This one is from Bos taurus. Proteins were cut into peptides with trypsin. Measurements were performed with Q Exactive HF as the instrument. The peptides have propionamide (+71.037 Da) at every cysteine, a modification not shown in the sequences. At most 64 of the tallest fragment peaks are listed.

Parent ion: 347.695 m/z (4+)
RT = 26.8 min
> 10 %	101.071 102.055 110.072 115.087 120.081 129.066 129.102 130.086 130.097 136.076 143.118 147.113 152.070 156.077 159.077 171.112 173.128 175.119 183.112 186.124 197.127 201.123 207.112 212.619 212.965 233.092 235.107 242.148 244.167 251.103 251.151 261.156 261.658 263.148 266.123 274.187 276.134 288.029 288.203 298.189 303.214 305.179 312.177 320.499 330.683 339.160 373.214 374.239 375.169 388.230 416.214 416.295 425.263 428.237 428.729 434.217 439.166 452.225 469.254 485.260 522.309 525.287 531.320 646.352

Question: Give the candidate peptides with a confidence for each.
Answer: KGTEVQVDDIKR
Reliability: 99%

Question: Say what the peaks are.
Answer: immonium Q 101.071 | immonium E 102.055 | y1 175.119 | b2 186.124 | y2 303.214 | y6^2 373.214 | b4 416.214 | y3 416.295 | y7-18^2 428.237 | y7-17^2 428.729 | y4 531.320 | y5 646.352

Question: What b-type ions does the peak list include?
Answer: b2 and b4.

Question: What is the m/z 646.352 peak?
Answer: m/z 646.352, ion y5, the last 5 residues (DDIKR), charge 1+.